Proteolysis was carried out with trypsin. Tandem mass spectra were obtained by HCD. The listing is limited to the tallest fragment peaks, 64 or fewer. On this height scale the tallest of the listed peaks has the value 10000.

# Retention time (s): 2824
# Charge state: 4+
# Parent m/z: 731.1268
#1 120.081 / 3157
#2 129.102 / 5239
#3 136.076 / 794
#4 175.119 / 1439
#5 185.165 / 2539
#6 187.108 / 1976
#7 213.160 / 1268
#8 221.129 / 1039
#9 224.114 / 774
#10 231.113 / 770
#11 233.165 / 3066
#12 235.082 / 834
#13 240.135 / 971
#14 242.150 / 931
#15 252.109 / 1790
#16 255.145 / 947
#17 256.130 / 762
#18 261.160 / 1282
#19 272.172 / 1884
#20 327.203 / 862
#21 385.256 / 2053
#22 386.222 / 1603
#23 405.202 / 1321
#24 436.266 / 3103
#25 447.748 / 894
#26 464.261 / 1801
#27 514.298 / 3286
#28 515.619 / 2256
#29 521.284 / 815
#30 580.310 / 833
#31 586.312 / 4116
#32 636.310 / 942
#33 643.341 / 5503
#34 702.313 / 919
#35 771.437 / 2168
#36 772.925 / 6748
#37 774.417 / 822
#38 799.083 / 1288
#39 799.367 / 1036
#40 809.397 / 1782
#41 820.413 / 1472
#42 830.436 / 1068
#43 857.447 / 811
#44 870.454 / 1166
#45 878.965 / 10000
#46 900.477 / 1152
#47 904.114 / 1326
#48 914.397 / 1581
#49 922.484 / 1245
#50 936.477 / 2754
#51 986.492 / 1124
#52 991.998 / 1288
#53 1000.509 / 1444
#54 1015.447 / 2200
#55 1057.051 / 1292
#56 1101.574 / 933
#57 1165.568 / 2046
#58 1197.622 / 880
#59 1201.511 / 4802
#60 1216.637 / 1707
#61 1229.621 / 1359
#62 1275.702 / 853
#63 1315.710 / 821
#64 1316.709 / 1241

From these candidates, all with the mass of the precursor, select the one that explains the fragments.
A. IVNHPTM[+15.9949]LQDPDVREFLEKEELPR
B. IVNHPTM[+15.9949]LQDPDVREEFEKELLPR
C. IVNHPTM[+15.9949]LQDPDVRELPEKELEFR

A - IVNHPTM[+15.9949]LQDPDVREFLEKEELPR. b and y ions matched: 24 for A, 19 for B and 18 for C.

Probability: 99%
Interpreted peaks:
m/z 120.081: immonium F
m/z 175.119: y1
m/z 185.165: a2
m/z 213.160: b2
m/z 224.114: int(NH-CO)
m/z 233.165: int(FL-CO)
m/z 242.150: int(LQ)
m/z 252.109: int(NH)
m/z 255.145: y2-NH3
m/z 261.160: int(FL)
m/z 272.172: y2
m/z 327.203: b3
m/z 385.256: y3
m/z 386.222: y6 2+
m/z 405.202: b7 2+
m/z 436.266: a4
m/z 464.261: b4
m/z 514.298: y4
m/z 515.619: y12 3+
m/z 586.312: y14 3+
m/z 643.341: y5
m/z 702.313: int(PTM[+15.9949]LQD)
m/z 771.437: y6
m/z 772.925: y12 2+
m/z 809.397: b7
m/z 830.436: y13 2+
m/z 870.454: y14-NH3 2+
m/z 878.965: y14 2+
m/z 900.477: y7
m/z 922.484: b8
m/z 936.477: y15 2+
m/z 991.998: y16-NH3 2+
m/z 1000.509: y16 2+
m/z 1057.051: y17 2+
m/z 1101.574: b10-CH4SO
m/z 1165.568: b10
m/z 1197.622: y20-CH4SO 2+
m/z 1229.621: y20 2+